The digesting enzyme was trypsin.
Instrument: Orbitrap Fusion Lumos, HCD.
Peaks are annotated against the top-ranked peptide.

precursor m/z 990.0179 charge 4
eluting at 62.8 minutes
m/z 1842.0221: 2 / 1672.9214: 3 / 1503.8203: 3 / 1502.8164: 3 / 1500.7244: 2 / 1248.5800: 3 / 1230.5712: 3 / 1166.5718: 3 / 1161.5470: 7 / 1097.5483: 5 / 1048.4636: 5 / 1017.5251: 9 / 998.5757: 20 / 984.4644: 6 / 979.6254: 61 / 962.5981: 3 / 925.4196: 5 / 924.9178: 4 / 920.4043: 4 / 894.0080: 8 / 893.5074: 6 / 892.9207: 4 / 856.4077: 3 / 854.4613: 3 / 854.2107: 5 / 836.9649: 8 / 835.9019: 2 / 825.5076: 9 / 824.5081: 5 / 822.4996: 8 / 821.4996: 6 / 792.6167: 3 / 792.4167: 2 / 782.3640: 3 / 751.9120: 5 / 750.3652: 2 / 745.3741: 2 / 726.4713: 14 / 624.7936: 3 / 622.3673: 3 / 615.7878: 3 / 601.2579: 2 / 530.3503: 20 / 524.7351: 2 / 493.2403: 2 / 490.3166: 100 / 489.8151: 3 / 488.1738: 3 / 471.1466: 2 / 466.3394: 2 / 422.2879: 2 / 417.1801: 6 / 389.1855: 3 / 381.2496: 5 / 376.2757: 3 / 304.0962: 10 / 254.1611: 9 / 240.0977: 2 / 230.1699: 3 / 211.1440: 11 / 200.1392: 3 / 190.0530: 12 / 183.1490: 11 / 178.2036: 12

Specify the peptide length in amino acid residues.
Residues: 35.

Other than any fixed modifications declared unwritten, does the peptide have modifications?
Yes. On the peptide: acetylation on the N-terminus, oxidation on M1 and a TMT 6/10/11-plex tag on K35.

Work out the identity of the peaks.
* 490.3166 = y7++
* 979.6254 = y7
* 530.3503 = y3
* 998.5757 = y17++
* 726.4713 = y5
* 190.0530 = b1
* 211.1440 = int. IP
* 183.1490 = int. IP-CO
* 304.0962 = b2
* 254.1611 = int. PR
* 894.0080 = y15++ M+1
* 836.9649 = y14++
* 1161.5470 = b10
* 893.5074 = y15++
* 984.4644 = b9-CH4SO
* 417.1801 = b3
* 1048.4636 = b9
* 751.9120 = y12++
* 381.2496 = int. PLIG
* 1097.5483 = b10-CH4SO
* 925.4196 = b17++ M+1
* 924.9178 = b17++
* 920.4043 = b8
* 962.5981 = y7-NH3
* 856.4077 = b8-CH4SO
* 230.1699 = intact tag
* 1503.8203 = y12 M+1
* 1672.9214 = y14
* 1230.5712 = b11-H2O
* 1502.8164 = y12
* 615.7878 = b11-H2O++
* 624.7936 = b11++
* 376.2757 = y1
* 389.1855 = a3
* 1248.5800 = b11
* 782.3640 = b14++
* 524.7351 = b9++
* 240.0977 = b2-CH4SO

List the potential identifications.
#1 [Acetyl]-M[Oxidation]NLSAAHHQISLSDGNNIPLIGLGTYSDPRPVPGK[TMT6plex]	99%

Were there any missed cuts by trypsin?
None.

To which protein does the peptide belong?
Aldo-keto reductase family 1 member D1 (Akr1d1, Q8VCX1), residues 1 to 35.